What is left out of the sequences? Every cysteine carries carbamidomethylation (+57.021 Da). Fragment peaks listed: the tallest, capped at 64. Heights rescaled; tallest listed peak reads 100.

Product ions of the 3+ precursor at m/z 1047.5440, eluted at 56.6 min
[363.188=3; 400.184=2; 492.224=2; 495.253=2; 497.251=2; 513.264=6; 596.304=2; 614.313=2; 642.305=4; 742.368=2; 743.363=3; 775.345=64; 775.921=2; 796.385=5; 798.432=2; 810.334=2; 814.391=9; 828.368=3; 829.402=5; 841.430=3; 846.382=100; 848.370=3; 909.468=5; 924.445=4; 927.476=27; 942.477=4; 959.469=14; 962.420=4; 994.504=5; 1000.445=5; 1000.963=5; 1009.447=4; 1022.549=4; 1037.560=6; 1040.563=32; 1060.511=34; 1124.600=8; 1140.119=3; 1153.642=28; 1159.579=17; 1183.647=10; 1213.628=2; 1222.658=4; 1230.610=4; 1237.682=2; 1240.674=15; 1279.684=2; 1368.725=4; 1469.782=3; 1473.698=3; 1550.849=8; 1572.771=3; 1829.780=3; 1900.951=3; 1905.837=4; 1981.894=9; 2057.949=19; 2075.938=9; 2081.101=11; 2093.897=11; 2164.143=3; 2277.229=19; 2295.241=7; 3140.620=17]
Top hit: EAQALETALLLSGATVVDQAVTIAPADESEK (confidence 99%)
Calculated mass: 3139.6136 Da
Precursor error: -1.1 ppm
Explained intensity: 79%
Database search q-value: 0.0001
Observed mass: 3139.610 Da
Fragment matches: 363.188 y(3), 492.224 y(4), 775.345 y(7), 846.382 y(8), 959.469 y(9), 1060.511 y(10), 1159.579 y(11), 1230.610 y(12), 1473.698 y(14), 1572.771 y(15), 1900.951 y(19), 994.504 y(20)(2+), 400.184 b(4), 513.264 b(5), 642.305 b(6), 743.363 b(7), 814.391 b(8), 927.476 b(9), 1040.563 b(10), 1153.642 b(11), 1240.674 b(12), 1368.725 b(14), 1469.782 b(15), 2081.101 b(21), 2295.241 b(23), 828.368 y(8)-18, 942.477 y(19)-17(2+), 495.253 b(5)-18, 796.385 b(8)-18, 909.468 b(9)-18, 1022.549 b(10)-18, 1222.658 b(12)-18, 1279.684 b(13)-18, 1550.849 b(16)-18, 2164.143 b(22)-18, 2277.229 b(23)-18, 614.313 a(6), 3140.620 precursor

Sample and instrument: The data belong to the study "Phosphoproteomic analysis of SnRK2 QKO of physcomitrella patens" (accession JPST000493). The sample: organism: Physcomitrella patens. The proteins had been digested by trypsin. What were the spectra measured on? TripleTOF 5600.